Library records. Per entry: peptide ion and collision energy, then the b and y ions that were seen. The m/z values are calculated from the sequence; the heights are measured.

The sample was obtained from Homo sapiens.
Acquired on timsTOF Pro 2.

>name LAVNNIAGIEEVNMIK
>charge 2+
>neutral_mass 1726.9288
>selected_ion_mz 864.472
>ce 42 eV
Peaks
284.197 ... 44 = b3
398.240 ... 26 = b4
505.280 ... 44 = y4
512.283 ... 69 = b5
604.349 ... 24 = y5
625.367 ... 22 = b6
696.404 ... 59 = b7
733.391 ... 23 = y6
753.425 ... 25 = b8
862.434 ... 68 = y7
866.509 ... 26 = b9
975.518 ... 32 = y8
1032.539 ... 100 = y9
1103.577 ... 55 = y10
1124.595 ... 14 = b11
1216.661 ... 26 = y11
1330.703 ... 25 = y12
1444.746 ... 27 = y13
//

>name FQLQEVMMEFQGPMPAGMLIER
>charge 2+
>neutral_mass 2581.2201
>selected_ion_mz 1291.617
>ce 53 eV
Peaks
530.330 ... 73 = y4
646.320 ... 53 = b5
661.370 ... 85 = y5
718.392 ... 46 = y6
745.388 ... 57 = b6
789.429 ... 55 = y7
876.428 ... 100 = b7
886.482 ... 68 = y8
1007.469 ... 73 = b8
1114.575 ... 28 = y10
1171.596 ... 47 = y11
1283.580 ... 90 = b10
1299.655 ... 57 = y12
1446.723 ... 64 = y13
1565.713 ... 36 = b13
//

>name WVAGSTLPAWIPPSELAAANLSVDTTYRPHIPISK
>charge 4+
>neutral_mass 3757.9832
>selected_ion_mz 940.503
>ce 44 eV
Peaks
347.229 ... 75 = y3
357.192 ... 38 = b3
444.282 ... 100 = y4
501.246 ... 22 = b5
557.366 ... 48 = y5
602.293 ... 28 = b6
656.872 ... 51 = y11++
714.386 ... 67 = y12++
715.377 ... 89 = b7
791.477 ... 24 = y7
807.436 ... 68 = y14++
812.430 ... 49 = b8
863.978 ... 61 = y15++
883.467 ... 78 = b9
920.999 ... 54 = y16++
956.518 ... 41 = y17++
992.037 ... 76 = y18++
1027.555 ... 64 = y19++
1069.547 ... 48 = b10
1084.097 ... 40 = y20++
1110.642 ... 36 = y9
1148.618 ... 52 = y21++
1182.631 ... 18 = b11
1192.134 ... 49 = y22++
1240.661 ... 40 = y23++
1289.187 ... 67 = y24++
1312.737 ... 38 = y11
1427.764 ... 31 = y12
//

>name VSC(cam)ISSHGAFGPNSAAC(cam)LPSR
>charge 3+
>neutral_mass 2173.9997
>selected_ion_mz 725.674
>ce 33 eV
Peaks
359.204 ... 49 = y3
460.222 ... 76 = b4
472.288 ... 66 = y4
536.764 ... 76 = y10++
552.251 ... 63 = b11++
565.275 ... 86 = y11++
632.318 ... 44 = y5
657.798 ... 61 = b13++
701.314 ... 57 = b14++
703.356 ... 84 = y6
736.833 ... 39 = b15++
774.393 ... 89 = y7
814.884 ... 100 = y16++
828.367 ... 36 = b8
861.425 ... 54 = y8
899.404 ... 54 = b9
914.942 ... 62 = y18++
975.468 ... 39 = y9
994.957 ... 61 = y19++
1038.473 ... 49 = y20++
1046.472 ... 54 = b10
1072.520 ... 42 = y10
1103.494 ... 33 = b11
1129.542 ... 36 = y11
1543.696 ... 51 = b16
//

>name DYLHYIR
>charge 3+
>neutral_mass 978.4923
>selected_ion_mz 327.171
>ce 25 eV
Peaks
279.098 ... 100 = b2
288.203 ... 60 = y2
294.666 ... 64 = y4++
351.208 ... 67 = y5++
403.198 ... 43 = b6++
451.266 ... 54 = y3
588.325 ... 99 = y4
701.409 ... 62 = y5
//

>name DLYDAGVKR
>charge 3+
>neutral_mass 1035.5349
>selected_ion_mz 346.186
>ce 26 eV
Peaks
201.645 ... 28 = y3++
230.156 ... 19 = y4++
303.214 ... 28 = y2
323.188 ... 40 = y6++
392.182 ... 17 = b3
402.282 ... 12 = y3
404.719 ... 28 = y7++
459.304 ... 100 = y4
530.341 ... 97 = y5
645.368 ... 60 = y6
808.431 ... 14 = y7
//

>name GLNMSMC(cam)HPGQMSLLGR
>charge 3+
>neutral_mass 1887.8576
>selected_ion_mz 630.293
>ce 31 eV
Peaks
285.156 ... 100 = b3
545.341 ... 52 = y5
628.305 ... 71 = y11++
737.342 ... 80 = y13++
859.883 ... 63 = y15++
958.514 ... 57 = y9
//

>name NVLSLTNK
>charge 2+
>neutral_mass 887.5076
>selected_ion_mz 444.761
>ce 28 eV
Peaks
261.156 ... 26 = y2
362.203 ... 22 = y3
475.287 ... 66 = y4
562.320 ... 99 = y5
675.404 ... 100 = y6
774.472 ... 27 = y7
//